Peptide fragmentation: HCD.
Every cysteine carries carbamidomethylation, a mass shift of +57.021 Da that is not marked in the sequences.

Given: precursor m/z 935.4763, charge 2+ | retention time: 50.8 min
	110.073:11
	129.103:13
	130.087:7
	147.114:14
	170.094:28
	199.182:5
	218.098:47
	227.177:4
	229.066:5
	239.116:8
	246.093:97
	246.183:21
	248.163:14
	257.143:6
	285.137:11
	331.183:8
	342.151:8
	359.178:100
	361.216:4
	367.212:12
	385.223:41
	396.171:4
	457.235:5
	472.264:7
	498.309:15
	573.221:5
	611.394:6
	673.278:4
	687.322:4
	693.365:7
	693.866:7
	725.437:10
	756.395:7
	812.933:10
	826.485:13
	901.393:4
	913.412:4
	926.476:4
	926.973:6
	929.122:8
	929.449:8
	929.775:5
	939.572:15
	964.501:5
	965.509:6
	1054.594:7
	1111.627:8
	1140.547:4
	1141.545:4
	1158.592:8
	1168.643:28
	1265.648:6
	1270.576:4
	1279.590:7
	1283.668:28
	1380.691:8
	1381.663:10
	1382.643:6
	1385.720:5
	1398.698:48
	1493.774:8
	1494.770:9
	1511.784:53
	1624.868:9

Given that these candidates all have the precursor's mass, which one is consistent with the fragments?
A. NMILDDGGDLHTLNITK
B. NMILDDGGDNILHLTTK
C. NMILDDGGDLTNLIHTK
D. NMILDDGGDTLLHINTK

Answer: C

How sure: 99%
Explained peaks: 359.178 b_3, 246.093 b_2, 1511.784 y_14, 1398.698 y_13, 218.098 a_2, 385.223 y_3, 1168.643 y_11, 1283.668 y_12, 939.572 y_8, 498.309 y_4, 147.114 y_1, 248.163 y_2, 129.103 y_1-18, 826.485 y_7, 367.212 y_3-18, 110.073 Imm-H, 1381.663 y_13-17, 725.437 y_6, 812.933 y_15^2+, 1494.770 y_14-18 isotope, 1624.868 y_15, 331.183 a_3, 342.151 b_3-17, 1111.627 y_10, 1493.774 y_14-18, 1380.691 y_13-18, 239.116 HT internal, 472.264 b_4, 756.395 y_14^2+, 130.087 y_1-17, 1054.594 y_9, 926.973 parent-17^2+, 611.394 y_5, 1265.648 y_12-18, 229.066 b_2-17, 457.235 ILDD internal, 199.182 IL-28 internal, 227.177 IL internal, 926.476 parent-18^2+